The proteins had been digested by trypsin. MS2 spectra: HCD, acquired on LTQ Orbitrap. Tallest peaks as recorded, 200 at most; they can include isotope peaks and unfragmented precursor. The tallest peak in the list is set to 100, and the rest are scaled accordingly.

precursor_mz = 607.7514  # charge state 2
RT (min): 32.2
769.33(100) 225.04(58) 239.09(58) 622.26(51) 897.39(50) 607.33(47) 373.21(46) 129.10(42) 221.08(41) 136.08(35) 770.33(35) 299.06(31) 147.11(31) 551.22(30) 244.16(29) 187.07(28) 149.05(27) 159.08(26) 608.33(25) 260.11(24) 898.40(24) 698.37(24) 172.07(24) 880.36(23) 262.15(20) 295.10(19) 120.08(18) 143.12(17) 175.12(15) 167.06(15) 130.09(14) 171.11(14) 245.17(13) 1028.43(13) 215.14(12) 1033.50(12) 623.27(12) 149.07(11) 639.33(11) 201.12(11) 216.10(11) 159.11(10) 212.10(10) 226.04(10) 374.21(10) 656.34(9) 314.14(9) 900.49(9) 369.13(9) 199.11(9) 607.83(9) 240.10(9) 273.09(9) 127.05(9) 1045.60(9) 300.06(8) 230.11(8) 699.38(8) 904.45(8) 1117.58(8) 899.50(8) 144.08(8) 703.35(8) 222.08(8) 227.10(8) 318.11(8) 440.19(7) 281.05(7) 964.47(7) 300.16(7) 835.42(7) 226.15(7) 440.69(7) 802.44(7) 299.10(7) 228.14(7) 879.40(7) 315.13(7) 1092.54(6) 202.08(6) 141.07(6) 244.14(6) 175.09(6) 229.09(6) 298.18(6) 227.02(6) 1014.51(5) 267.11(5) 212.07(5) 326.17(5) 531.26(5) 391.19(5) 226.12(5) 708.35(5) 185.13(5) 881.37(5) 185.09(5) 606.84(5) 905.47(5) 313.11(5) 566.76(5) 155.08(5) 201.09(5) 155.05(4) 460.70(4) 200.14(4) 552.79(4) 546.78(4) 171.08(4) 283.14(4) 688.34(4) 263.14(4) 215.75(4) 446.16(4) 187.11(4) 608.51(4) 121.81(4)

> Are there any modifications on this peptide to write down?
Yes; carbamidomethylation on C7.

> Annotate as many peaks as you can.
120.08: F immonium; 159.08: a2; 175.12: y1; 187.07: b2; 262.15: y2; 318.11: b3; 391.19: y3; 440.19: y7-H2O++; 440.69: y7-H2O++ isotope; 551.22: y4; 622.26: y5; 623.27: y5 isotope; 769.33: y6; 770.33: y6 isotope; 880.36: y7-NH3; 881.37: y7-NH3 isotope; 897.39: y7; 898.40: y7 isotope; 1028.43: y8

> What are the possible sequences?
- DAMQFAC(cam)ESR 99%

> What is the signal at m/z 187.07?
The peak at m/z 187.07 belongs to b2, i.e. the first 2 residues (DA), charge 1+.

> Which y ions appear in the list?
y1, y2, y3, y4, y5, y6, y7 and y8.

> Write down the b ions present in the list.
b2 and b3.